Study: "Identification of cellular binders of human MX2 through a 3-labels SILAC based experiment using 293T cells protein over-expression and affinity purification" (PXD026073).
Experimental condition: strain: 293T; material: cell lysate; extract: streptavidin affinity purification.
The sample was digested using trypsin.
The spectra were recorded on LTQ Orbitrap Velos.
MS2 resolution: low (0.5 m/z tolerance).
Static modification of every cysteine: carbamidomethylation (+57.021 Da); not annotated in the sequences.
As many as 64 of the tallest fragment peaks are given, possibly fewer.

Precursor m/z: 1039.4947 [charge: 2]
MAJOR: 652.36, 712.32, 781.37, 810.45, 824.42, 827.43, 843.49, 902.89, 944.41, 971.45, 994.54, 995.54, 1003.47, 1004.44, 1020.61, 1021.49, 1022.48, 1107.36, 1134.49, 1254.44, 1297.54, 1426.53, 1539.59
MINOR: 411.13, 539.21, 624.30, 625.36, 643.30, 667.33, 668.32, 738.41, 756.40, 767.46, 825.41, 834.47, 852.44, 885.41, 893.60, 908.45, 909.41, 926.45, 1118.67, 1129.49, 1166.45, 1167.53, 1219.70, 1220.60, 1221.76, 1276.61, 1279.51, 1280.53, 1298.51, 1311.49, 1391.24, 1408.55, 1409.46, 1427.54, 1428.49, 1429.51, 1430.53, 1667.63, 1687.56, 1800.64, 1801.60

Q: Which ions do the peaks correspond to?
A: 767.46 is y6+ | 824.42 is y7+ +G | 971.45 is y8+ +F | 1134.49 is y9+ +Y | 1297.54 is y10+ +Y | 1539.59 is y12+ +IE | 1667.63 is y13+ +Q | 834.47 is y13++ | 902.89 is y14++ +H | 411.13 is b3+ +ICH | 539.21 is b4+ +Q | 781.37 is b6+ +IE | 944.41 is b7+ +Y | 1107.36 is b8+ +Y | 1254.44 is b9+ +F | 1311.49 is b10+ +G | 1687.56 is b13+ +DFN | 1800.64 is b14+ +L | 1279.51 is y10-H2O+ | 926.45 is b7-H2O+ | 624.30 is a5+ | 652.36 is y5+ or b5+ | 1426.53 is y11+ or b11+ | 825.41 is y7+ isotope | 1298.51 is y10+ isotope | 1801.60 is b14+ isotope

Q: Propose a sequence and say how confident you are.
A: ICHQIEYYFGDFNLPR(+6)
ID confidence: very high

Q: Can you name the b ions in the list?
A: b3, b4, b6, b7, b8, b9, b10, b13 and b14.

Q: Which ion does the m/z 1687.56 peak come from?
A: m/z 1687.56 is assigned as b13+, that is, the first 13 residues (ICHQIEYYFGDFN), charge 1+.